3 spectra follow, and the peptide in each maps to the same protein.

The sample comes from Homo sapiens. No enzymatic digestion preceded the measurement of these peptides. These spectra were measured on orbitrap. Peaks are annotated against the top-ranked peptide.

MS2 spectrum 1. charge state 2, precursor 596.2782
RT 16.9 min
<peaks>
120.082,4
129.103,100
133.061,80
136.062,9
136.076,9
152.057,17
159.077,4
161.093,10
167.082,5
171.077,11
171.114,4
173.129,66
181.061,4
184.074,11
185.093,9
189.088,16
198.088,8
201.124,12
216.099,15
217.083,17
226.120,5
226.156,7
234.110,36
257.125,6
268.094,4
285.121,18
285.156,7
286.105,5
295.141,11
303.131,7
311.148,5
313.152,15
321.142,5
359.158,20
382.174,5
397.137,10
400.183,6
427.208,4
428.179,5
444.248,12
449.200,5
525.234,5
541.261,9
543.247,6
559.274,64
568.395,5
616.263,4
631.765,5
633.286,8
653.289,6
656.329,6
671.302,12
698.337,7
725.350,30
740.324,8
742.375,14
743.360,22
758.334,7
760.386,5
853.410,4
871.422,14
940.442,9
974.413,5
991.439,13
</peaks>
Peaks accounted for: y(1) (133.06) | a(2) (173.13) | b(5) (559.27) | y(2) (234.11) | b(7)-H2O (725.35) | b(7) (743.36) | int. KDD (359.16) | y(2)-NH3 (217.08) | int. ST (189.09) | int. PSQ (313.15) | y(2)-H2O (216.10) | b(8) (871.42) | y(9) (991.44) | b(4) (444.25) | b(2) (201.12) | int. ST-H2O (171.08) | int. PSQ-H2O (295.14) | int. ST-CO (161.09) | int. PS (185.09) | b(9)-H2O (940.44) | b(5)-H2O (541.26) | y(6) (633.29) | y(3)-H2O (303.13) | b(6) (656.33) | int. PSQS (400.18) | y(4) (449.20) | int. DPSQ (428.18) | int. PS-H2O (167.08) | y(9)-NH3 (974.41) | y(3) (321.14) | b(8)-H2O (853.41) | b(8)-H2O^2+ (427.21) | y(6)-NH3 (616.26)
Best match: SLKDDPSQSTN
ID confidence: almost certain

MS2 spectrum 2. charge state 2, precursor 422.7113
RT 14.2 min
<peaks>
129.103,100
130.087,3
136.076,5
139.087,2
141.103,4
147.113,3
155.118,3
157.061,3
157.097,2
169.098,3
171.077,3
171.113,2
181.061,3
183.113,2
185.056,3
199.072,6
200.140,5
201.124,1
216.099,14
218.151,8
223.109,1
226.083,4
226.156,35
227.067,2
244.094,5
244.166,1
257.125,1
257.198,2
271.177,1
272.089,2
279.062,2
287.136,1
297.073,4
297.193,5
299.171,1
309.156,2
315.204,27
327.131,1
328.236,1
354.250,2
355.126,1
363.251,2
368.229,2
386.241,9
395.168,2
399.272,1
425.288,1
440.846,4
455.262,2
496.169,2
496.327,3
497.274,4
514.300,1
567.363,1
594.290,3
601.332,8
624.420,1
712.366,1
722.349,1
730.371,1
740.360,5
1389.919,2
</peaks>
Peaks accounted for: y(3) (315.20) | a(2) (216.10) | y(4) (386.24) | y(6) (601.33) | y(2) (218.15) | y(3)-H2O (297.19) | y(2)-H2O (200.14) | b(2) (244.09) | b(2)-H2O (226.08) | y(5)-NH3 (497.27) | b(2)-NH3 (227.07) | y(4)-H2O (368.23) | int. SQA (287.14) | y(7) (730.37) | y(2)-NH3 (201.12) | y(5) (514.30) | y(7)-H2O (712.37)
Best match: NESQAPKA
ID confidence: almost certain

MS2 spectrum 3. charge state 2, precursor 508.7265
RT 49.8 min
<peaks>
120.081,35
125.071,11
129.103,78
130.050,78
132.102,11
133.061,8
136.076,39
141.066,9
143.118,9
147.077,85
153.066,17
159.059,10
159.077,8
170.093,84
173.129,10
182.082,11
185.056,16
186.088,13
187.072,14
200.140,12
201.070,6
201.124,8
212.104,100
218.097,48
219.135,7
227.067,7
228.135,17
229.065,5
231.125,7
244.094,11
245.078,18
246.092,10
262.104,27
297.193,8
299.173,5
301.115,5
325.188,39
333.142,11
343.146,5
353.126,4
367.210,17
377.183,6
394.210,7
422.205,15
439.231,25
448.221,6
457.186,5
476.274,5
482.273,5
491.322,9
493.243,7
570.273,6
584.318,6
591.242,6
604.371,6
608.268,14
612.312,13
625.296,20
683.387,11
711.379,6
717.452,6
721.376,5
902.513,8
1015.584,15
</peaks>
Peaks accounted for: y(1) (147.08) | y(1)-NH3 (130.05) | a(2) (218.10) | int. PNL (325.19) | y(2) (262.10) | int. PNLN (439.23) | int. PNLNAD (625.30) | y(2)-NH3 (245.08) | y(3) (333.14) | y(2)-H2O (244.09) | b(2) (246.09) | b(5) (570.27) | int. LNA (299.17) | b(2)-NH3 (229.07) | b(3) (343.15) | int. NAD (301.12) | b(4) (457.19)
Best match: NMPNLNADQ
ID confidence: almost certain

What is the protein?
Immunoglobulin G-binding protein A (spa, P38507, Staphylococcus aureus).

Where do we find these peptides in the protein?
NMPNLNADQ (52-60), SLKDDPSQSTN (128-138), NESQAPKA (147-154).

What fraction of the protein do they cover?
28 of its 508 residues (6%).